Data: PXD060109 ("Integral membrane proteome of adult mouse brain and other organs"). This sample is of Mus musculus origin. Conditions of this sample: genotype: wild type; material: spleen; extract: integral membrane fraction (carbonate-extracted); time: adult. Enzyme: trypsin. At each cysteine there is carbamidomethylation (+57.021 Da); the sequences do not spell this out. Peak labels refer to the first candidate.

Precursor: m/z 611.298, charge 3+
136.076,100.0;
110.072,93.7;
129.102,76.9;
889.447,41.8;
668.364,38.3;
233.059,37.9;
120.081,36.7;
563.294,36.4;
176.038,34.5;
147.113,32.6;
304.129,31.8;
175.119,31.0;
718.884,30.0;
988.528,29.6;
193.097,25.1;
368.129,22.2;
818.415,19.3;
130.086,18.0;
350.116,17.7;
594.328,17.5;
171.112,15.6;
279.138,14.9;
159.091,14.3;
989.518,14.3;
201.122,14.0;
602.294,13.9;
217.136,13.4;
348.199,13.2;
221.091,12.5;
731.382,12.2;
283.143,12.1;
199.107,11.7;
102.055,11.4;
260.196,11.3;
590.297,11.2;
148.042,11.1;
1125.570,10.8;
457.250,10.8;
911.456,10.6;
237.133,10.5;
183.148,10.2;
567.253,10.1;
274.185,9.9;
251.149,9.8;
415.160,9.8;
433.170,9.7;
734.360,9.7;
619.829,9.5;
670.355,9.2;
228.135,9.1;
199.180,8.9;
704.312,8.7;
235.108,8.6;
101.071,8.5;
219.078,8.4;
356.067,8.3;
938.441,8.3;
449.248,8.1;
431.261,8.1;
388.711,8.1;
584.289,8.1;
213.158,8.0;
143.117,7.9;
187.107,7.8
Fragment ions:
y1 +K 147.113
y2 +I 260.196
y4 +GN 431.261
y5 +Y 594.328
y6 +H 731.382
y7 +S 818.415
y8 +A 889.447
y9 +V 988.528
y10 +H 1125.570
y10^2+ 563.294
y11^2+ +L 619.829
y12^2+ +P 668.364
y13^2+ +T 718.884
b1 +(+27.99)-M(+15.99) 176.038
b2 +G 233.059
y1-18 129.102
y1-17 130.086
b4-64 433.170
a1 148.042
a3 368.129
VA-28 internal 143.117
VA internal 171.112
GY-28 internal 193.097
TP internal 199.107
GY internal 221.091
NI internal 228.135
HV internal 237.133
LH internal 251.149
TPLH internal 449.248
imm(H) 110.072
imm(Y) 136.076
Proposed peptide: (+27.99)-M(+15.99)GYTPLHVASHYGNIK
Confidence in the match: good
Theoretical neutral mass: 1830.8723 Da; Share of listed intensity explained: 66%; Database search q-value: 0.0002; From protein: Ankyrin-1 (Ank1, Q02357); Species: Mus musculus; Observed mass: 1830.872 Da